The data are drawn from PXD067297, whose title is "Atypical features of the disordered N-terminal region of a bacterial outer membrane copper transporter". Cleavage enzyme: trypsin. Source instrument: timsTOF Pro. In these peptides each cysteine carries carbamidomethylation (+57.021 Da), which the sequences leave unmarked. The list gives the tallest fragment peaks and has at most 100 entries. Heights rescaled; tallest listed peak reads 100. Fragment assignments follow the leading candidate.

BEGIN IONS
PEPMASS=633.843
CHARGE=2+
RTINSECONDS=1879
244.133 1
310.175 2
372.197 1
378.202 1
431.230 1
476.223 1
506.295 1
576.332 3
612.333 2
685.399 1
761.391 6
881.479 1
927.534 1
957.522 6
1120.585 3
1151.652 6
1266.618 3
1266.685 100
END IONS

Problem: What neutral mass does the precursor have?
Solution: 1265.671 Da, which is the difference m/z − 1.00728 multiplied by 2.

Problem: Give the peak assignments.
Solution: 310.18 is y2, 506.30 is y4, 1151.65 is y10, 576.33 is y10^2+, 476.22 is b4, 761.39 is b7, 372.20 is b7-18^2+, 1266.69 is prec, 431.23 is internal APVY

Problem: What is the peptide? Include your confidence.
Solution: DRFGLTAPVYK
Certainty: very high, 99%
Other possibilities: n/a

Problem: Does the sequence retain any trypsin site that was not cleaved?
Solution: After R2; 1 in total.

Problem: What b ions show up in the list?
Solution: b4 and b7.

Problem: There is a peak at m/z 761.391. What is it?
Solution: The signal at m/z 761.391 corresponds to b7, namely the first 7 residues (DRFGLTA), charge 1+.